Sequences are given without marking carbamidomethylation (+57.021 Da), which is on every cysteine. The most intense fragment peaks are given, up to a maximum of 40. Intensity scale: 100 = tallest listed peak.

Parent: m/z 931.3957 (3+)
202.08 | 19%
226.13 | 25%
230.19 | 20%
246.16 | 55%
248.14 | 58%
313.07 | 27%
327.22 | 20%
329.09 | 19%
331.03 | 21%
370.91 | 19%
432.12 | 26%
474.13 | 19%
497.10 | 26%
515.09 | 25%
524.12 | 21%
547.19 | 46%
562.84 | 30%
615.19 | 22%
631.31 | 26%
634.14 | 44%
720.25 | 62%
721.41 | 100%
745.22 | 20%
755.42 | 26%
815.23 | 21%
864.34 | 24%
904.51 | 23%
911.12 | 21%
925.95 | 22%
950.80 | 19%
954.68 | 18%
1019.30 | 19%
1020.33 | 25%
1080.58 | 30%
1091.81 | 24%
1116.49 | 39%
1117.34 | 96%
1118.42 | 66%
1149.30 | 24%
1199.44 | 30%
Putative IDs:
* SDKTDSSTAM(ox)QDMREEAMQAADETK 65%
* SDKTDSSTAMQDMREEAM(ox)QAADETK 15%
* SDKTDSSTAMQDM(ox)REEAMQAADETK 10%
Localization is not certain.
Precursor neutral mass: 2791.165 Da
Ions assigned (best match): 230.19 is y2-H2O, 248.14 is y2, 313.07 is b3-H2O, 331.03 is b3, 432.12 is b4, 474.13 is y4-H2O, 547.19 is b5, 634.14 is y6 or b6, 720.25 is y19 3+ or b19 3+, 721.41 is b7, 745.22 is y7-NH3, 755.42 is y13 2+, 864.34 is y23 3+, 950.80 is y16 2+ or b17 2+, 1199.44 is b22-H2O 2+

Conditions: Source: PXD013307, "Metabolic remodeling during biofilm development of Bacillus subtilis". The specimen is from Bacillus subtilis subsp. subtilis NCIB 3610 = ATCC 6051 = DSM 10. Conditions of this sample: strain: NCIB 3610; material: pellicle biofilm cells; time: 32 h. Proteins were subjected to digestion with trypsin. Ions fragmented via HCD. Fragment tolerance: 0.5 m/z.